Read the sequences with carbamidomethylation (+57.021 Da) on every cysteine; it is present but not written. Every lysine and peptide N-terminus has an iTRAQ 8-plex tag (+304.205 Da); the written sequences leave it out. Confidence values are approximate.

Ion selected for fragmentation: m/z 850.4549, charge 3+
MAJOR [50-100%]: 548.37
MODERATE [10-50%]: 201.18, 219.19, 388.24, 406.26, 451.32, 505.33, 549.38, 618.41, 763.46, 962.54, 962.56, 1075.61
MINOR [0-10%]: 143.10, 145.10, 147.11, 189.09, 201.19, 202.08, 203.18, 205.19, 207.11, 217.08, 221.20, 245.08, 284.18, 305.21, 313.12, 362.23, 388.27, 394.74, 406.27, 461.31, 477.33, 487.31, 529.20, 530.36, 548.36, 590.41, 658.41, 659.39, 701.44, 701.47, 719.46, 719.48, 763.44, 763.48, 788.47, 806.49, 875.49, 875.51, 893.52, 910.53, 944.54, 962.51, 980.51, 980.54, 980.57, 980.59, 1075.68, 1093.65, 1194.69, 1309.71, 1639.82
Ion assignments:
  451.32 y1+ +K
  548.37 y2+ +P
  763.46 y4+ +SQ
  910.53 y5+ +F
  406.26 b1+ +T
  505.33 b2+ +V
  618.41 b3+ +L
  719.46 b4+ +T
  806.49 b5+ +S
  893.52 b6+ +S
  980.57 b7+ +S
  1093.65 b8+ +L
  1194.69 b9+ +T
  1309.71 b10+ +D
  1639.82 b13+ +ENS
  659.39 y3-NH3+
  980.54 y6-NH3+
  487.31 b2-H2O+
  701.44 b4-H2O+
  788.47 b5-H2O+
  875.51 b6-H2O+
  962.54 b7-H2O+
  477.33 a2+
  590.41 a3+
  202.08 internal-NS
  217.08 internal-TD
  245.08 internal-DE
  305.21 whole tag
Possible sequences:
1. TVLTSSSLTDENSFSQPK (prob. 99%)
Modified residues: only the fixed ones
Formula: C96[13C]14H181N27[15N]2O39
Calculated monoisotopic mass: 2548.3482 Da
Explained intensity: 61%
Cleavages seen: 14 of 17
Stretches of unproven order: E11-S13, S15-Q16

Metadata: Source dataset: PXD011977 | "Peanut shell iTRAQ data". Biological source: Arachis hypogaea. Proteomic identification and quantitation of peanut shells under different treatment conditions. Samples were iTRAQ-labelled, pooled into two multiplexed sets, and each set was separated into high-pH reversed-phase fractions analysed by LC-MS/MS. Sample details: run type: fraction series; material: shell; extract: high-pH reversed-phase peptide fraction; itraq channels: mixed treatment conditions. The protease here was trypsin. Acquisition was done on TripleTOF 5600.